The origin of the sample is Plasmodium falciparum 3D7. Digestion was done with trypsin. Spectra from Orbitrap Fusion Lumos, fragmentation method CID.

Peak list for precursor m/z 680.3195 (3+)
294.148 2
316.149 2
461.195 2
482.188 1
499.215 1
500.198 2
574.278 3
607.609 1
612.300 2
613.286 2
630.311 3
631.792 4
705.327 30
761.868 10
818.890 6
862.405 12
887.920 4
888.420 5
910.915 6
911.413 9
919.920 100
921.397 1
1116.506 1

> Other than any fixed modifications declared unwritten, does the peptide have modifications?
Yes, namely oxidation on M13 and oxidation on M16.

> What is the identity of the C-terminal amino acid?
K = lysine.

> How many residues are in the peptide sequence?
Residues: 17.

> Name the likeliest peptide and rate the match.
SIDSNIFDLLHVM(+15.99)EDM(+15.99)K
Certainty: 0.98

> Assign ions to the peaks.
* 294.148 = y2
* 316.149 = b3
* 461.195 = y7^2
* 499.215 = b5-18
* 500.198 = b5-17
* 574.278 = y9^2
* 612.300 = b6-18
* 613.286 = b6-17
* 630.311 = b6
* 631.792 = y10^2
* 705.327 = y11^2
* 761.868 = y12^2
* 818.890 = y13^2
* 862.405 = y14^2
* 887.920 = y15-64^2
* 888.420 = y15-64^2 13C
* 910.915 = y15-18^2
* 911.413 = y15-17^2
* 919.920 = y15^2

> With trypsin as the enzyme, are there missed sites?
The peptide contains none.

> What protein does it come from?
Merozoite surface protein MSA180 (PF3D7_1014100, Q8IJQ4), residues 534 to 550.

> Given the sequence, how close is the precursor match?
Error in ppm: -1.0 (calculated m/z 680.3202).

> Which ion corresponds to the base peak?
Peak at m/z 919.920, assigned y15^2: the last 15 residues (DSNIFDLLHVMEDMK), charge 2+.